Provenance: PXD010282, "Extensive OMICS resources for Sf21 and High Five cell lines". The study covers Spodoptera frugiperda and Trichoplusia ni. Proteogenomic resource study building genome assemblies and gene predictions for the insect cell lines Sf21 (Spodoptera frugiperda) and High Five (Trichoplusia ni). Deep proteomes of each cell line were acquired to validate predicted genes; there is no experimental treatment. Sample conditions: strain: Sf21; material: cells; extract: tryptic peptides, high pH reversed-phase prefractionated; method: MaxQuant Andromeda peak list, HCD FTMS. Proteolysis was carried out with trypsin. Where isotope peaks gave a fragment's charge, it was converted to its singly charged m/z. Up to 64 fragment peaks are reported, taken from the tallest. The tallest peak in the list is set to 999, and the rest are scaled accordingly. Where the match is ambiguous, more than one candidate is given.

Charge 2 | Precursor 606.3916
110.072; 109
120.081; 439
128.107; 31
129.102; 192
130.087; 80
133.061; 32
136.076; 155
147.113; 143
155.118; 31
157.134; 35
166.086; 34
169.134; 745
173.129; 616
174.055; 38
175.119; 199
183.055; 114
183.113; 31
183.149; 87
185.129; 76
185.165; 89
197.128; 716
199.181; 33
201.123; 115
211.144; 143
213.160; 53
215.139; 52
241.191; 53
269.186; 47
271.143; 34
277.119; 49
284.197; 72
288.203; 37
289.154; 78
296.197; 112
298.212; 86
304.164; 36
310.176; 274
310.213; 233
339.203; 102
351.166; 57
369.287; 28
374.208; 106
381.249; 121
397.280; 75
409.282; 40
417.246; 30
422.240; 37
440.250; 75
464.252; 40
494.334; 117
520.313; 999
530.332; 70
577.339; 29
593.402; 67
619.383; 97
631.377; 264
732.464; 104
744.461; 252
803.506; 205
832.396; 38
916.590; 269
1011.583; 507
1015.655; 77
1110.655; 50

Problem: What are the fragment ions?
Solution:
147.113 y1+ +K
310.176 y2+ +Y
520.313 y4+ +PL
619.383 y5+ +V
732.464 y6+ +L
803.506 y7+ +A
916.590 y8+ +L
1015.655 y9+ +V
197.128 b2+ +VP
296.197 b3+ +V
409.282 b4+ +L
593.402 b6+ +AL
129.102 y1-H2O+
130.087 y1-NH3+
169.134 a2+
157.134 internal-LA-CO
183.149 internal-PL-CO
185.129 internal-LA
185.165 internal-VL-CO
211.144 internal-PL
213.160 internal-VL
284.197 internal-VLA
298.212 internal-LAL
310.213 internal-PVL
374.208 internal-PLY
381.249 internal-PVLA
397.280 internal-VLAL
494.334 internal-PVLAL
136.076 immonium Y

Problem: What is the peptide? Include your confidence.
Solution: VPVLALVPLYK
Posterior probability: 0.99